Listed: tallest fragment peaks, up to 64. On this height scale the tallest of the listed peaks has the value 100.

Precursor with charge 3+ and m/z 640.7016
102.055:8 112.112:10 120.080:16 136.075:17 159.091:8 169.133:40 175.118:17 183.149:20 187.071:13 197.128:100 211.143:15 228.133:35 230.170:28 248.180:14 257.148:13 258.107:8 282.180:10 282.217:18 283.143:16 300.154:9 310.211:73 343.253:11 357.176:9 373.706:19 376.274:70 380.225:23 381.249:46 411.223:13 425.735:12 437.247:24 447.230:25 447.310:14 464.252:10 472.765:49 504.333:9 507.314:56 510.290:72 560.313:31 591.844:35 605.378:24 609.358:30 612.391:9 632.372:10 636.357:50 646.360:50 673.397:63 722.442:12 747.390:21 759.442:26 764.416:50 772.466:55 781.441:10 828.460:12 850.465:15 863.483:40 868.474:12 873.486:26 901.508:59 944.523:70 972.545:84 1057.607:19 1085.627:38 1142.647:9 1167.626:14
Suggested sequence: (tmt)-LSSELNAIVQEMK(tmt)
Probability: 0.99
Modifications: a TMT 6/10/11-plex tag on the N-terminus and a TMT 6/10/11-plex tag on K13 | Calculated monoisotopic mass: 1919.0803 Da | Precursor error: +1.4 ppm | Explained intensity: 30% | Measured neutral mass: 1919.083 Da | Residues whose order the peaks leave open: S2-E4
Labelled peaks: [(376.274, "y1"), (507.314, "y2"), (636.357, "y3"), (764.416, "y4"), (863.483, "y5"), (343.253, "b1"), (646.360, "b4"), (759.442, "b5"), (873.486, "b6"), (944.523, "b7"), (1057.607, "b8"), (747.390, "y4-NH3"), (373.706, "y4-H2O 2+"), (357.176, "internal-ELN"), (102.055, "E immonium"), (230.170, "cleaved tag")]

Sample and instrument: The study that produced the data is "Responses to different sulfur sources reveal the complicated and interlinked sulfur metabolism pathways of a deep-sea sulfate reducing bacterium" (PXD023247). The sample comes from Oceanidesulfovibrio marinus. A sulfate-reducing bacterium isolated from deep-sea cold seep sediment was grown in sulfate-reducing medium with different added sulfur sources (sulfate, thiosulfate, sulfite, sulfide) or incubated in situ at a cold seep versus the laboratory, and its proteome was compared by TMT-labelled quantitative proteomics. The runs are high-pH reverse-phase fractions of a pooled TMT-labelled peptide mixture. Protein digestion was performed with trypsin. Fragmentation: HCD; instrument: Q Exactive Plus.